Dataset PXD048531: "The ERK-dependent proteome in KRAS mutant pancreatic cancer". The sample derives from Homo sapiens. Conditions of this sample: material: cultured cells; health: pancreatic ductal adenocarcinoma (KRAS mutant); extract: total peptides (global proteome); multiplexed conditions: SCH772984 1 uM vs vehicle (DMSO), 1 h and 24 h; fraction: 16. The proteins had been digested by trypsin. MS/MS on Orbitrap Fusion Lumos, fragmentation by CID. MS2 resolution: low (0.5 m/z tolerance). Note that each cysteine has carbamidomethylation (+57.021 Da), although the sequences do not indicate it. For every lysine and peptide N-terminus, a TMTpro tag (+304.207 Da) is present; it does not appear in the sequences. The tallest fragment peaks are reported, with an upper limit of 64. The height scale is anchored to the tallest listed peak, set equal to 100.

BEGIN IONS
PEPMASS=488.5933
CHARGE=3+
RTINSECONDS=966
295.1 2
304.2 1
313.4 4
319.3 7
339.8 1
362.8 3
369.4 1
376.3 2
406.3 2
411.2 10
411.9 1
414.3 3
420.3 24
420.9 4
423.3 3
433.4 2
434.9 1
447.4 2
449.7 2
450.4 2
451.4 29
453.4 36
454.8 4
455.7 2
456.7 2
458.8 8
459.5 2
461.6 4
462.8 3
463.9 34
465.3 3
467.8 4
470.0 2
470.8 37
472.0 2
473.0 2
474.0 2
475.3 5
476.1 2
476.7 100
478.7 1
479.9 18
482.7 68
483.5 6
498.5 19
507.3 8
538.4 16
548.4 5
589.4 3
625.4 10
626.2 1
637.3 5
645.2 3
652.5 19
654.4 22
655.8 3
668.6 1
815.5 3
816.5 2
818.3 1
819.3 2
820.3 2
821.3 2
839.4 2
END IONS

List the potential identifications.
AGGM(+15.99)SDSSK
P(correct): 99%

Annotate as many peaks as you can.
451.4: y1 +K, 538.4: y2 +S, 625.4: y3 +S, 414.3: y5(2+) +SD, 376.3: b1 +A, 637.3: b4 +GGM(+15.99), 319.3: b4(2+), 839.4: b6 +SD, 420.3: b6(2+), 463.9: b7(2+) +S, 411.2: b6-18(2+), 498.5: b8-18(2+), 482.7: precursor-18(3+), 626.2: y3 iso1

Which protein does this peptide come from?
Golgi-specific brefeldin A-resistance guanine nucleotide exchange factor 1 (GBF1, Q92538), residues 218 to 226.